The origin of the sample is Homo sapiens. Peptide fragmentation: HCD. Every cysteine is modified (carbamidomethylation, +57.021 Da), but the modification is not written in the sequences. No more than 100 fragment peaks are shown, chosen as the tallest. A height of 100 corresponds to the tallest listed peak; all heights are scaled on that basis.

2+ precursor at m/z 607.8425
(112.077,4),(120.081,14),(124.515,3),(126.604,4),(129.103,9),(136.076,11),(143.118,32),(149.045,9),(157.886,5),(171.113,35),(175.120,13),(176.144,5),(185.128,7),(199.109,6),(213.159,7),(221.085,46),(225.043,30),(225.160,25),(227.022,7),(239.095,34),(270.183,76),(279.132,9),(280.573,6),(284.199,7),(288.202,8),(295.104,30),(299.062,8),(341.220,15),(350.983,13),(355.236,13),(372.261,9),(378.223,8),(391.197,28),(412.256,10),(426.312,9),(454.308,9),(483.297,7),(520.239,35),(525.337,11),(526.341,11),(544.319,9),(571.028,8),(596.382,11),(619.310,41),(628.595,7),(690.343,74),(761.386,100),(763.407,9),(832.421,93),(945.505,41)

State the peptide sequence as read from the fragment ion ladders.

The precursor at m/z 607.8425 with charge 2+ has a neutral mass of 1213.670 Da.

Reading the y ions from the C-terminus, with water plus a proton (19.018) as the start:
y1 175.120: +156.102 = R
y3 391.197: +216.077 = possibly D + T, or E + S (order not shown)
y4 520.239: +129.042 = E
y5 619.310: +99.071 = V
y6 690.343: +71.033 = A
y7 761.386: +71.043 = A
y8 832.421: +71.035 = A
y9 945.505: +113.084 = L/I
Delta (MH+ - last y): 269.17 = possibly L/I + R (order not shown)

b series, N-terminal residue first, counted from a proton (1.007):
b2 171.113: +170.106 = possibly A + V, or G + L/I (order not shown)
b3 270.183: +99.070 = V
b5 454.308: +184.125 = possibly A + L/I (order not shown)
b6 525.337: +71.029 = A
b7 596.382: +71.045 = A

Sequence with mass gaps: [gap 170.106]VLAAAVE[gap 216.077]R. L = Leu or Ile.

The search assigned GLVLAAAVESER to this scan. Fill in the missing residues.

170.106 Da is GL, whose residues add up to 170.106.
216.077 Da is SE, whose residues add up to 216.075.
Total: 1213.667 Da calculated, 1213.670 Da from the precursor.

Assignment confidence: high
Peak labels: 175.12 (y1), 391.20 (y3), 520.24 (y4), 619.31 (y5), 690.34 (y6), 761.39 (y7), 832.42 (y8), 945.51 (y9), 171.11 (b2), 270.18 (b3), 454.31 (b5), 525.34 (b6), 596.38 (b7), 143.12 (a2), 426.31 (a5), 185.13 (int. LA), 213.16 (int. LV), 284.20 (int. VLA), 355.24 (int. VLAA)